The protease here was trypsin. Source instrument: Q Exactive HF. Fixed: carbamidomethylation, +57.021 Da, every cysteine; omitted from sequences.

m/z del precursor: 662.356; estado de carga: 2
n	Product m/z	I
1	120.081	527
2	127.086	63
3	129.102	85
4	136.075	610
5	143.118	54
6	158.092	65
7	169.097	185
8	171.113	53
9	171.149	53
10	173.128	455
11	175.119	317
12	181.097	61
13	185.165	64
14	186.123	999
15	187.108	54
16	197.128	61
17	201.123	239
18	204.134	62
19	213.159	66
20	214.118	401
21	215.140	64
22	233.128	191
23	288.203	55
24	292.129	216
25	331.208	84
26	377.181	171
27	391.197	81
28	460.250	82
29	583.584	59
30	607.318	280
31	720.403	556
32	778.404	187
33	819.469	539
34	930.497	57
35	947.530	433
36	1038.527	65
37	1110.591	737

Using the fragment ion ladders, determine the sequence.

The precursor's neutral mass is 1322.697 Da, given m/z 662.356 and charge 2+.

y ions read from the C-terminal end; the starting point is water plus a proton (19.018):
y1 175.119: +156.101 = R
y ion 331.208: +156.089 = a gap that may be R, or G + V (this step gives no order)
y ion 460.250: +129.042 = E
y ion 607.318: +147.068 = F
y ion 720.403: +113.085 = L/I
y ion 819.469: +99.066 = V
y ion 947.530: +128.061 = Q
y ion 1110.591: +163.061 = Y
From: last y ion; to: whole peptide (MH+); difference: 213.11 = a gap that may be G + R, or N + V (this step gives no order)

The b-ion series, read from the N-terminus, with a start of 1.007 (one proton):
b2 214.118: +213.111 = a gap that may be G + R, or N + V (this step gives no order)
b3 377.181: +163.063 = Y

These singly charged ions give only part of the sequence: [gap 213.111]YQVLFE[gap 156.089]R. Mass does not tell L from I, so L stands for either.

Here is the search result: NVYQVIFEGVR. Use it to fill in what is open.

213.111 = NV (calculated 213.111)
156.089 = GV (calculated 156.090)
Peptide mass: 1322.698 Da (calculated).

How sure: 99%
Identified fragments: 120.081 [F immonium], 136.075 [Y immonium], 158.092 [y1-17], 175.119 [y1], 185.165 [int. VI-28], 186.123 [a2], 213.159 [int. VI], 214.118 [b2], 292.129 [int. YQ], 331.208 [y3], 377.181 [b3], 391.197 [int. VYQ], 460.250 [y4], 607.318 [y5], 720.403 [y6], 819.469 [y7], 930.497 [y8-17], 947.530 [y8], 1110.591 [y9]